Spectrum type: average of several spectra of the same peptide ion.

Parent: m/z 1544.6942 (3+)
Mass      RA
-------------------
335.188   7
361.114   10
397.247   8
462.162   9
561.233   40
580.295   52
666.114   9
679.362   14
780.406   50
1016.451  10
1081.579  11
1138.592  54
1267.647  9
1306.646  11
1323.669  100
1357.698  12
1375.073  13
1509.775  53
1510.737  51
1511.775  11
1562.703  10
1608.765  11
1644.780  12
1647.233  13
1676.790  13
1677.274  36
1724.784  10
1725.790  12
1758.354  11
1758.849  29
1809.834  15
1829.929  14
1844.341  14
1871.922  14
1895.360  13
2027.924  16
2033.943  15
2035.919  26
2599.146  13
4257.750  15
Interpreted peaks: 335.188 = y(3) +STK, 580.295 = y(6) +SSA, 679.362 = y(7) +V, 780.406 = y(8) +T, 1081.579 = y(11) +TTV, 1138.592 = y(12) +G, 1323.669 = y(14) +GQ, 1509.775 = y(15) +W, 1608.765 = y(16) +V, 2033.943 = y(19) +YFD, 1676.790 = y(29)++, 1758.354 = y(30)++ +Y, 1844.341 = y(32)++ +AT, 561.233 = b(5), 1016.451 = b(10), 2599.146 = b(22), 1306.646 = y(14)-NH3, 2027.924 = y(36)-NH3++, 361.114 = internal-NMD, 462.162 = internal-TNMD, 1677.274 = y(29)++ iso1, 1758.849 = y(30)++ iso1
Peptide call: VTNMDPADTATYYC(+57.02)ARDMIFN(+0.98)FYFDVWGQGTTVTVSSASTK 70% or VTNMDPADTATYYC(+57.02)ARDMIFNFYFDVWGQ(+0.98)GTTVTVSSASTK 20%
These differ only in where the modification sits.

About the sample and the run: Method used for fragmentation: HCD.